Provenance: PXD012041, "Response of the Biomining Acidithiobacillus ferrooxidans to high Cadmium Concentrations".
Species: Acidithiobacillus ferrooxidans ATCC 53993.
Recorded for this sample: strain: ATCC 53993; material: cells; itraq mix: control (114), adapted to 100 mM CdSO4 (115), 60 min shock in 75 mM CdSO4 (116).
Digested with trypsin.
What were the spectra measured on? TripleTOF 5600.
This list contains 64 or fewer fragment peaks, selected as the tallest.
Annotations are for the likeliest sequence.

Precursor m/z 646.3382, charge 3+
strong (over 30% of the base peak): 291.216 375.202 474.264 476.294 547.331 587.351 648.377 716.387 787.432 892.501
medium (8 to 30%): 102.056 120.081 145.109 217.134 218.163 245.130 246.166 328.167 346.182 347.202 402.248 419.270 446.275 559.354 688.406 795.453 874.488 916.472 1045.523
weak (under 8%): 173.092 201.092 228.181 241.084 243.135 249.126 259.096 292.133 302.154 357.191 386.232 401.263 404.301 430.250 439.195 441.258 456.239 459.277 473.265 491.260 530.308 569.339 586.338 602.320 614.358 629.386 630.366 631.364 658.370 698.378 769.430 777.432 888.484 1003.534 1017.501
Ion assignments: 291.216 [y1+ +K(itraq4)]; 419.270 [y2+ +Q]; 476.294 [y3+ +G]; 547.331 [y4+ +A]; 648.377 [y5+ +T]; 795.453 [y6+ +F]; 892.501 [y7+ +P]; 375.202 [b2+ +(itraq4)-TE]; 474.264 [b3+ +V]; 587.351 [b4+ +L]; 716.387 [b5+ +E]; 787.432 [b6+ +A]; 916.472 [b7+ +E]; 1045.523 [b8+ +E]; 401.263 [y2-H2O+]; 402.248 [y2-NH3+]; 459.277 [y3-NH3+]; 530.308 [y4-NH3+]; 630.366 [y5-H2O+]; 631.364 [y5-NH3+]; 777.432 [y6-H2O+]; 874.488 [y7-H2O+]; 1003.534 [y8-H2O+]; 602.320 [y10-H2O++]; 357.191 [b2-H2O+]; 569.339 [b4-H2O+]; 698.378 [b5-H2O+]; 769.430 [b6-H2O+]; 218.163 [a1+]; 347.202 [a2+]; 446.275 [a3+]; 559.354 [a4+]; 173.092 [int. TA]; 217.134 [int. PF-CO]; 243.135 [int. LE]; 245.130 [int. PF]; 102.056 [immonium E]; 120.081 [immonium F]; 145.109 [tag ion]
Possible sequences:
1. (itraq4)-TEVLEAEEPFTAGQK(itraq4) (prob. 0.99)
Precursor mass error: -5.4 ppm | Explained intensity: 88% | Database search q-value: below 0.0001 | Protein match: Adenylosuccinate lyase (DN052_08335, A0A2W1KPS1) | Protein's organism: Acidithiobacillus ferrooxidans | Neutral mass: 1935.993 Da | Order taken from the database: T1-E2